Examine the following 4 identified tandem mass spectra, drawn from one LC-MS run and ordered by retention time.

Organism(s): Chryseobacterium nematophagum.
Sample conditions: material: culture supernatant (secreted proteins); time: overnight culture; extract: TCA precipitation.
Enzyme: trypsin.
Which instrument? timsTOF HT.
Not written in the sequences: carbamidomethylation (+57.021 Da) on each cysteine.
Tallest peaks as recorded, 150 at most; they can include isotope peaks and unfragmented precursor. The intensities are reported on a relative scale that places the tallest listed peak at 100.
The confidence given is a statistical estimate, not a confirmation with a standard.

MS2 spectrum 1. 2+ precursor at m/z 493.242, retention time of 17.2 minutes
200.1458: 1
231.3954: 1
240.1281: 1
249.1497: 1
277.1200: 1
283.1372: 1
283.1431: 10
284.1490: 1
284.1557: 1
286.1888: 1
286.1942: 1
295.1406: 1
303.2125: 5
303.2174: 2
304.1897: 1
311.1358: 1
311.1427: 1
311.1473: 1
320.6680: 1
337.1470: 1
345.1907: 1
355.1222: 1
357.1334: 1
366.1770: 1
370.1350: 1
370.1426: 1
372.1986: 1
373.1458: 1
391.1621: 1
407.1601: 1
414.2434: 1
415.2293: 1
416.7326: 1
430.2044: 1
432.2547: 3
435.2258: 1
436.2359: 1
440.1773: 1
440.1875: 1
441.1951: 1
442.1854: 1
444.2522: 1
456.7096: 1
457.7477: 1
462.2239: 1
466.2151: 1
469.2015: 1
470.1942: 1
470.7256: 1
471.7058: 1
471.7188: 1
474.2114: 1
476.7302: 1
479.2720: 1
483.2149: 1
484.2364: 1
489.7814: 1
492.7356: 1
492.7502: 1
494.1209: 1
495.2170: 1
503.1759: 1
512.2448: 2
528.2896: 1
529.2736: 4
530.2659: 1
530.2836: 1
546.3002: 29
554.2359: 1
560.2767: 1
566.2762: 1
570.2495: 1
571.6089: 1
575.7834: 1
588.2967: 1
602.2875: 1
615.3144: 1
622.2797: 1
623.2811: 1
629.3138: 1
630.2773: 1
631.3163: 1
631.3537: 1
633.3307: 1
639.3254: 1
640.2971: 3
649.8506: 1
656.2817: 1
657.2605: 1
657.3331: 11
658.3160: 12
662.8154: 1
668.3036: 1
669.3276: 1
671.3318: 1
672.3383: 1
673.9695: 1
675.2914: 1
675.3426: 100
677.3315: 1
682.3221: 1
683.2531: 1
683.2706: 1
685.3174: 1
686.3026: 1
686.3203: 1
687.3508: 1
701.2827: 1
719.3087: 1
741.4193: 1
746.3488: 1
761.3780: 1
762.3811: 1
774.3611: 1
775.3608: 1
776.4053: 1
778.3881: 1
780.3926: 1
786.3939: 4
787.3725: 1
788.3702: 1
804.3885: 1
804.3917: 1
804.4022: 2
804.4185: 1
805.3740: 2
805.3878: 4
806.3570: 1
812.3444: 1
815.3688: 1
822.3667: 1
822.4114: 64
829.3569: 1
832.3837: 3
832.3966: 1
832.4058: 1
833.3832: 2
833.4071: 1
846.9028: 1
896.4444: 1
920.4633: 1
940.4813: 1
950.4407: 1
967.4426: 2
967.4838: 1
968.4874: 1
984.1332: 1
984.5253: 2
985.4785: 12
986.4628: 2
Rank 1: YFENEKR, 0.99
Peak labels: 277.1200 [internal-FE] | 283.1431 [a_2] | 284.1490 [a_2 isotope] | 286.1888 [y_2-NH3] | 303.2125 [y_2] | 311.1358 [b_2] | 391.1621 [internal-FEN] | 414.2434 [y_3-H2O] | 415.2293 [y_3-NH3] | 432.2547 [y_3] | 440.1773 [b_3] | 484.2364 [p-H2O(2+)] | 528.2896 [y_4-H2O] | 529.2736 [y_4-NH3] | 546.3002 [y_4] | 657.3331 [y_5-H2O] | 658.3160 [y_5-NH3] | 675.3426 [y_5] | 683.2706 [b_5] | 804.4022 [y_6-H2O] | 805.3878 [y_6-NH3] | 822.4114 [y_6] | 985.4785 [p]

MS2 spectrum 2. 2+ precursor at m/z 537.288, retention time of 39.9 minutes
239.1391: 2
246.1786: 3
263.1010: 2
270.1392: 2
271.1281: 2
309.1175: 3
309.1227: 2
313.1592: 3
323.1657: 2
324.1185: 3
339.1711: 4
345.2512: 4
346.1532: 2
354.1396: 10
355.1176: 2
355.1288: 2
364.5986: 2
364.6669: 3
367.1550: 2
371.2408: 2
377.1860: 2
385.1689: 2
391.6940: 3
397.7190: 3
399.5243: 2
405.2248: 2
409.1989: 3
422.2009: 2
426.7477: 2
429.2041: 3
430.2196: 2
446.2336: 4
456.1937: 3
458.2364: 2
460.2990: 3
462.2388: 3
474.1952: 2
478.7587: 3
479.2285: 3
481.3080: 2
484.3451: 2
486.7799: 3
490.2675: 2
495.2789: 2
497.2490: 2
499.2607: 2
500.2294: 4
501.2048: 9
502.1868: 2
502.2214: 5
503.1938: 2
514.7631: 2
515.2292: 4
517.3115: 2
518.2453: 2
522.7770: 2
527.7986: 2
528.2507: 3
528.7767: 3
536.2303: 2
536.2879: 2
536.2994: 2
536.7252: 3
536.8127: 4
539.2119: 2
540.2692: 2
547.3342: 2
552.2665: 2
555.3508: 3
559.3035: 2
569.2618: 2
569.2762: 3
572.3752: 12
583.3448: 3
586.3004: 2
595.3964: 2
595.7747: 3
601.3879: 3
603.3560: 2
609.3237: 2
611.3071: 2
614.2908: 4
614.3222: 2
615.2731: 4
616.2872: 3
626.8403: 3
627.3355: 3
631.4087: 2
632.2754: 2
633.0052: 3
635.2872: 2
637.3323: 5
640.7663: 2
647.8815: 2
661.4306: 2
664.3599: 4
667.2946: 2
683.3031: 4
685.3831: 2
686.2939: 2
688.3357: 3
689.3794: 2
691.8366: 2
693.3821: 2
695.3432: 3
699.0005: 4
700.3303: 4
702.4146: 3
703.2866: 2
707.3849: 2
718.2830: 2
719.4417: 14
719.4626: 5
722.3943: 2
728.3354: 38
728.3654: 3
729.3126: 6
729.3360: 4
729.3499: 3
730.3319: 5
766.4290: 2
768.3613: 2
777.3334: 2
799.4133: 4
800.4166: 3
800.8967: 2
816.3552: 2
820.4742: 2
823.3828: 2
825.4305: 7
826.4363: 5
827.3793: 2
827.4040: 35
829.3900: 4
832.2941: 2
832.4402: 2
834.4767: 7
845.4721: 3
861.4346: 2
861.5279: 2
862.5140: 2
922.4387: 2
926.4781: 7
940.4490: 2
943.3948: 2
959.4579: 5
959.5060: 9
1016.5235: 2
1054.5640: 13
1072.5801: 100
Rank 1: [-17.0265]-QGADFLNVVK, 0.90
Peak labels: 246.1786 [y_2] | 345.2512 [y_3] | 355.1288 [b_4] | 474.1952 [a_5] | 502.1868 [b_5] | 528.7767 [p-NH3(2+)] | 555.3508 [y_5-NH3] | 572.3752 [y_5] | 615.2731 [b_6] | 702.4146 [y_6-NH3] | 719.4417 [y_6] | 729.3126 [b_7] | 834.4767 [y_7]

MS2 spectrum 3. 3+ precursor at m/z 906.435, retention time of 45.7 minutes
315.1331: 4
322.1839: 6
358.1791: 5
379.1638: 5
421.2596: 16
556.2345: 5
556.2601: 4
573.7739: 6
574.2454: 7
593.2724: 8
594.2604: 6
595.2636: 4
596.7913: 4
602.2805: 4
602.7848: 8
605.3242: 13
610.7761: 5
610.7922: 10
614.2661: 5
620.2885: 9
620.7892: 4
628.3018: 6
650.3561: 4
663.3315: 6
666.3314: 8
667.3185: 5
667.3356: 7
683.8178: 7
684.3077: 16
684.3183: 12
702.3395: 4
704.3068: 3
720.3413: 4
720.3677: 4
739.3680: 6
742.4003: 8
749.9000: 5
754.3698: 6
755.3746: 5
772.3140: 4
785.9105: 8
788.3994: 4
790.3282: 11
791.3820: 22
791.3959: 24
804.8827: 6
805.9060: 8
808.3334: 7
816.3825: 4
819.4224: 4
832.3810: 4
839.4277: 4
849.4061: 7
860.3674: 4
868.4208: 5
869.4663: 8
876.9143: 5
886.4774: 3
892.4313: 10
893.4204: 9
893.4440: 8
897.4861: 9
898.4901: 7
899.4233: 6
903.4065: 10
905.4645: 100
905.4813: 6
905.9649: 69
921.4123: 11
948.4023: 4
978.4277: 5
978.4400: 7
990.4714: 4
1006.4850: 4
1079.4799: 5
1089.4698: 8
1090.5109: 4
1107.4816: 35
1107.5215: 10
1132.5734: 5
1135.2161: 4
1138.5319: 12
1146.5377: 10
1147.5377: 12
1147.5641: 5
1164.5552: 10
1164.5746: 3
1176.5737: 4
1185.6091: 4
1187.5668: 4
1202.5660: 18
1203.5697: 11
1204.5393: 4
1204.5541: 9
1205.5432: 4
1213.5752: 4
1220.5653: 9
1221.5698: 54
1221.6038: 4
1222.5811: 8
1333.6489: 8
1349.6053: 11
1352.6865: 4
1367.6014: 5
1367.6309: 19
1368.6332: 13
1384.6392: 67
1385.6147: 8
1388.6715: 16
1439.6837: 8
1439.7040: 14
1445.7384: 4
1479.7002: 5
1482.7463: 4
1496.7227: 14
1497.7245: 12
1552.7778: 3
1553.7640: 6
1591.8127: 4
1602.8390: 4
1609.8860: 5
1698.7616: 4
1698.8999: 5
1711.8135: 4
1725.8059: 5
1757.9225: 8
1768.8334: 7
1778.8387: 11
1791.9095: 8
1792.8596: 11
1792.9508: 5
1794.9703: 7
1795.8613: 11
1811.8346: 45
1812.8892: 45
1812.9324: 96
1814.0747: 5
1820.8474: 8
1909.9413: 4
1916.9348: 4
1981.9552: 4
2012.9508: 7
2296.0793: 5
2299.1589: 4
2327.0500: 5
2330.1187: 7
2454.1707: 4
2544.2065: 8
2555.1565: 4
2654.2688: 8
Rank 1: SASGTSTSELGELIYGGTNTADNSGSIK, 0.90
Peak labels: 379.1638 [internal-YGGT] | 573.7739 [y_12-H2O(2+)] | 574.2454 [b_7-H2O] | 602.2805 [y_13-H2O(2+)] | 602.7848 [y_13-NH3(2+)] | 605.3242 [y_6] | 683.8178 [y_14-H2O(2+)] | 684.3077 [y_14-NH3(2+)] | 702.3395 [y_7-H2O] | 720.3413 [y_7] | 790.3282 [b_9-H2O] | 791.3959 [y_8] | 805.9060 [y_16(2+)] | 808.3334 [b_9] | 892.4313 [y_9] | 893.4204 [a_10] | 903.4065 [b_10-H2O] | 921.4123 [b_10] | 978.4400 [b_11] | 1006.4850 [y_10] | 1079.4799 [a_12] | 1089.4698 [b_12-H2O] | 1090.5109 [y_11-NH3] | 1107.4816 [b_12] | 1107.5215 [y_11] | 1146.5377 [y_12-H2O] | 1147.5377 [y_12-NH3] | 1164.5552 [y_12] | 1202.5660 [b_13-H2O] | 1203.5697 [b_13-H2O isotope] | 1204.5541 [y_13-NH3] | 1220.5653 [b_13] | 1221.5698 [y_13] | 1222.5811 [y_13 isotope] | 1333.6489 [b_14] | 1367.6014 [y_14-NH3] | 1384.6392 [y_14] | 1479.7002 [y_15-H2O] | 1496.7227 [b_15] | 1497.7245 [b_15 isotope] | 1711.8135 [b_18] | 1778.8387 [y_18-H2O] | 1909.9413 [y_19] | 2296.0793 [y_23-H2O] | 2454.1707 [y_25-H2O]

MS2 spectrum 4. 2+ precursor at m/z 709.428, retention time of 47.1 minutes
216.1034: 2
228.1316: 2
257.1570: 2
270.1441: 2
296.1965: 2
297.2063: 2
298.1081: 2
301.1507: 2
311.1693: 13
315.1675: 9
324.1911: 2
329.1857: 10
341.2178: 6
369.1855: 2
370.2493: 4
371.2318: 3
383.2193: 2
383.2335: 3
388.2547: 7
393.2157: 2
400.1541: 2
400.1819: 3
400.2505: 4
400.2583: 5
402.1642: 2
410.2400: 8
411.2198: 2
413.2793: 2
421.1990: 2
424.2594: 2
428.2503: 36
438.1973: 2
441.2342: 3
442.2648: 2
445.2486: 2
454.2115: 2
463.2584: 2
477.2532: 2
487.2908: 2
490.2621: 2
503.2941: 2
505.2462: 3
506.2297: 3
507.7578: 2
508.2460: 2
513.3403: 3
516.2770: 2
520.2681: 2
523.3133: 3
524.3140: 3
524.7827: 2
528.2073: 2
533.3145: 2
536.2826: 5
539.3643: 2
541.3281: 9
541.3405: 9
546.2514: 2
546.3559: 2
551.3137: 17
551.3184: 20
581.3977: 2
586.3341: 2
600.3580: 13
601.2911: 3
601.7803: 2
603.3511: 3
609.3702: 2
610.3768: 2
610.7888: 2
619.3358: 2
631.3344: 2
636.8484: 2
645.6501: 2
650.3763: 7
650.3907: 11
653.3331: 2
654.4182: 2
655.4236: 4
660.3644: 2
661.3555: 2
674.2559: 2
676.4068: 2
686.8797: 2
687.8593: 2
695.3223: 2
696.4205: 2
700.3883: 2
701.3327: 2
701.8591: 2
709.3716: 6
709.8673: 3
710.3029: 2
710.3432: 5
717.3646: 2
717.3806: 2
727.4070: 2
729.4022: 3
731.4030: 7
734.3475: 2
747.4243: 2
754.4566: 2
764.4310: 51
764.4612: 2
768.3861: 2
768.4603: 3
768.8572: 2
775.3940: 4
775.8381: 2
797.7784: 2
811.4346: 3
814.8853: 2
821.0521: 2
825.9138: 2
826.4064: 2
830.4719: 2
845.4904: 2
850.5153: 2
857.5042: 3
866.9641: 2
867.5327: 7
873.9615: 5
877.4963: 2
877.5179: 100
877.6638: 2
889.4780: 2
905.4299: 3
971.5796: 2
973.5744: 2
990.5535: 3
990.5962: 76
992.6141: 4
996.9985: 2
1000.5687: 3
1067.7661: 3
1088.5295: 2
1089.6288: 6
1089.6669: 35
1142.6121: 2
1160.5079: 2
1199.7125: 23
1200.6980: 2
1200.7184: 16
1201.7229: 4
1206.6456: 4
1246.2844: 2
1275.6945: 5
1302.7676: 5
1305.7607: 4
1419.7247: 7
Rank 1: LSQVILNVYQLK, 0.99
Peak labels: 311.1693 [b_3-H2O] | 315.1675 [internal-SQV] | 329.1857 [b_3] | 341.2178 [internal-QVI] | 371.2318 [y_3-NH3] | 388.2547 [y_3] | 400.2583 [a_4] | 410.2400 [b_4-H2O] | 411.2198 [b_4-NH3] | 428.2503 [b_4] | 487.2908 [y_8-NH3(2+)] | 513.3403 [a_5] | 524.3140 [b_5-NH3] | 541.3405 [b_5] | 551.3184 [y_4] | 609.3702 [y_10(2+)] | 650.3907 [y_5] | 654.4182 [b_6] | 764.4310 [y_6] | 768.4603 [b_7] | 850.5153 [b_8-NH3] | 867.5327 [b_8] | 877.5179 [y_7] | 973.5744 [y_8-NH3] | 990.5962 [y_8] | 1089.6669 [y_9] | 1200.6980 [y_10-NH3]